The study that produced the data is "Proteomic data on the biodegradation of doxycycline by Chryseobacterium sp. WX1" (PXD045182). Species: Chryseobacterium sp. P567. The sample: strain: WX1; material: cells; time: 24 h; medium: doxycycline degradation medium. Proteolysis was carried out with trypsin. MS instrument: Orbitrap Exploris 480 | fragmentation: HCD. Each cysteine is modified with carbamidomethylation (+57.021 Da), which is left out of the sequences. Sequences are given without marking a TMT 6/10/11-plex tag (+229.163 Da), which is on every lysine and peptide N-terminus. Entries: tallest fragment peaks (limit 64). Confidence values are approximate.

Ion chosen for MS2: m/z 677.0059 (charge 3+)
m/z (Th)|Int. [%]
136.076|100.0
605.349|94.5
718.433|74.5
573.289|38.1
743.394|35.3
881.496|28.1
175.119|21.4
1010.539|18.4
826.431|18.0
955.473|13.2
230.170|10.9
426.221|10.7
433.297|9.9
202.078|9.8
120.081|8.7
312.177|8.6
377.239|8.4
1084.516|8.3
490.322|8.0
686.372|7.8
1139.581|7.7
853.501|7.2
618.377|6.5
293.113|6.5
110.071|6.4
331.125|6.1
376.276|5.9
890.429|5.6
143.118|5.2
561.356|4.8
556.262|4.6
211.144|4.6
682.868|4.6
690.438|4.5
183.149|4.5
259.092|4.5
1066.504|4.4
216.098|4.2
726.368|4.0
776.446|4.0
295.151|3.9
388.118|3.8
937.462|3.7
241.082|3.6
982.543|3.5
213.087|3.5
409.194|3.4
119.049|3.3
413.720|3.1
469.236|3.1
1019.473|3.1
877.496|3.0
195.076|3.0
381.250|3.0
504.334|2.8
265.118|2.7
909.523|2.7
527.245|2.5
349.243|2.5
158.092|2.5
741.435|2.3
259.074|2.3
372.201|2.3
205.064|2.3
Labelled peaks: {"110.071": "Imm-H", "120.081": "Imm-F", "136.076": "Imm-Y", "158.092": "y1-NH3", "175.119": "y1", "205.064": "internal M(ox)G", "230.170": "cleaved tag", "241.082": "internal EE-H2O", "259.092": "internal EE", "265.118": "internal YE-CO", "293.113": "internal YE", "295.151": "y2-NH3", "312.177": "y2", "349.243": "a1", "372.201": "y6++", "377.239": "b1", "409.194": "y3-NH3", "426.221": "y3", "490.322": "b2", "556.262": "y4-NH3", "573.289": "y4", "605.349": "b3", "686.372": "y5", "690.438": "a4", "718.433": "b4", "726.368": "y6-NH3", "743.394": "y6", "826.431": "y7-CH4SO", "853.501": "a5", "881.496": "b5", "890.429": "y7", "955.473": "y8-CH4SO", "982.543": "a6", "1010.539": "b6", "1019.473": "y8", "1084.516": "y9-CH4SO", "1139.581": "b7"}
Best candidate: FLDLYEEM(ox)GIFNHR
Estimated probability: 99%
Mods: oxidation on M8 | Molecular formula: C90[13C]4H138N21[15N]O26S | Theoretical neutral mass: 2027.9978 Da | Precursor error: -0.9 ppm | Explained intensity: 84% | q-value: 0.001 | Order not shown by the fragments: none